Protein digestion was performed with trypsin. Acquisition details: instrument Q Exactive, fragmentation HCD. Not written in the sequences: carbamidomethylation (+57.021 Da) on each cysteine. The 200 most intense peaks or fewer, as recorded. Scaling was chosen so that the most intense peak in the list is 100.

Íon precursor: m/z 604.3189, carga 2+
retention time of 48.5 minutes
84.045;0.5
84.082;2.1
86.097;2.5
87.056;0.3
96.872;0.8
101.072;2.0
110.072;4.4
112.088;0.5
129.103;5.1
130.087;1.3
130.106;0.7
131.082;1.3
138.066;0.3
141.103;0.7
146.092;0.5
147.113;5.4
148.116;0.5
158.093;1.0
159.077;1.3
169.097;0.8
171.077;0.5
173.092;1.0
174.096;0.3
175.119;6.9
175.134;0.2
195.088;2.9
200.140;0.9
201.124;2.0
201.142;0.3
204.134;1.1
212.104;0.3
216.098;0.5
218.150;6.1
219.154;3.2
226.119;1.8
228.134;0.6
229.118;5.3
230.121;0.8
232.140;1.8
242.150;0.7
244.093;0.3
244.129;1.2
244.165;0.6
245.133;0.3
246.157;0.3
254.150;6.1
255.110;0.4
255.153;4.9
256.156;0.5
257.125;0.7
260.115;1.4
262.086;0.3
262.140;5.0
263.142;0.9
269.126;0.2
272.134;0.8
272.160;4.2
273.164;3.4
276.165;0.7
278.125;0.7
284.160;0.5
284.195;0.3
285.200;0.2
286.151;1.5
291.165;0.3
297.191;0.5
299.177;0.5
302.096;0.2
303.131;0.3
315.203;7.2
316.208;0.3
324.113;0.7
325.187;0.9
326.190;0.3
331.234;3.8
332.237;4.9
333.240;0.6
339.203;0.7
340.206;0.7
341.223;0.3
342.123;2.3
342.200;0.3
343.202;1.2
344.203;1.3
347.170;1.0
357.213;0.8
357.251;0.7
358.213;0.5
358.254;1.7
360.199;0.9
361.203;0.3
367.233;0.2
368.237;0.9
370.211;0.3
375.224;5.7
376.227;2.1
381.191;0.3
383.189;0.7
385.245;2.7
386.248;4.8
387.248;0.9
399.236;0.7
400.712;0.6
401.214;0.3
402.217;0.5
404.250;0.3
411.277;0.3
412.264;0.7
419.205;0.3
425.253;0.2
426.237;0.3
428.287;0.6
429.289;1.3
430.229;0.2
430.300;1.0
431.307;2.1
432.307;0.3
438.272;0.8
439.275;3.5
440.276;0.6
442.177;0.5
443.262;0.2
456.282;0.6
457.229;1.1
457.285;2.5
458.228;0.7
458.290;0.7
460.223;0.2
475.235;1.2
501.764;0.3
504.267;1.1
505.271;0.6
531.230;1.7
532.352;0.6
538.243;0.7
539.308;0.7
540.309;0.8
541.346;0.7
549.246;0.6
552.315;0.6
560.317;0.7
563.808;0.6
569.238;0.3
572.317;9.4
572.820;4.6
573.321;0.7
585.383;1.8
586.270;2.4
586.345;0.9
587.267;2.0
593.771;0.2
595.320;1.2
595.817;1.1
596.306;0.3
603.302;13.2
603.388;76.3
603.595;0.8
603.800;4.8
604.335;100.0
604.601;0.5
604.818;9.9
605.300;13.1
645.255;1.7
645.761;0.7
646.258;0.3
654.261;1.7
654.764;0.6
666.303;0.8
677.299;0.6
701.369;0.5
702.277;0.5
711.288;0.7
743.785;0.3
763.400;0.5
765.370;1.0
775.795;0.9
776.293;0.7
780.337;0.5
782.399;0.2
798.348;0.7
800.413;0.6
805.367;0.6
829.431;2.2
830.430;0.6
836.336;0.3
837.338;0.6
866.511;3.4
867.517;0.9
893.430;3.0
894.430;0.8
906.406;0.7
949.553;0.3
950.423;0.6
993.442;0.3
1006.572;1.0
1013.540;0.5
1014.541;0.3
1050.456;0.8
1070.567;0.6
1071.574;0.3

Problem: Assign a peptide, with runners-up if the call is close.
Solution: HGM[Oxidation]PVQVQPAK
ID confidence: 99%

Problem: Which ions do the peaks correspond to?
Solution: p-CH4SO²⁺ at 572.317, y3 at 315.203, y2 at 218.150, y1 at 147.113, y1-H2O at 129.103, p-CH4SO²⁺ M+1 at 572.820, Imm-H at 110.072, y8 at 866.511, b8 at 893.430, b2 at 195.088, b3 at 342.123, b8-CH4SO at 829.431, Imm-K-NH3 at 84.082, Imm-Q at 101.072, y2-NH3 at 201.124, y1-NH3 at 130.087, b7 at 765.370, y10-CH4SO at 1006.572, internal PVQ at 325.187, y8 M+1 at 867.517, y2-H2O at 200.140, b8 M+1 at 894.430, b6 at 666.303, p-CH4SO²⁺ M+2 at 573.321, b3-CH4SO at 278.125, y1-H2O M+1 at 130.106, b3-H2O at 324.113, b5 at 538.243, b7²⁺ at 383.189, y10 at 1070.567, internal PVQVQ at 552.315, b8-CH4SO M+1 at 830.430, y1 M+1 at 148.116, Imm-Q-NH3 at 84.045, b7-CH4SO at 701.369, y9 at 1013.540, y3-H2O at 297.191, internal PVQ M+1 at 326.190, y10 M+1 at 1071.574, y3 M+1 at 316.208, y4-NH3 at 426.237, y9-CH4SO at 949.553, y2-H2O M+1 at 201.142, y9 M+1 at 1014.541, y4 at 443.262, y4-H2O at 425.253

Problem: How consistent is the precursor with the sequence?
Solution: The m/z calculates to 604.3162, so the error is +4.4 ppm.

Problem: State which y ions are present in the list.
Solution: y1, y2, y3, y4, y8, y9 and y10.

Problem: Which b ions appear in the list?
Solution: b2, b3, b5, b6, b7 and b8.

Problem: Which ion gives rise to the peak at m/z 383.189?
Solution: Ion b7²⁺ is the peak at m/z 383.189: the first 7 residues (HGMPVQV), charge 2+.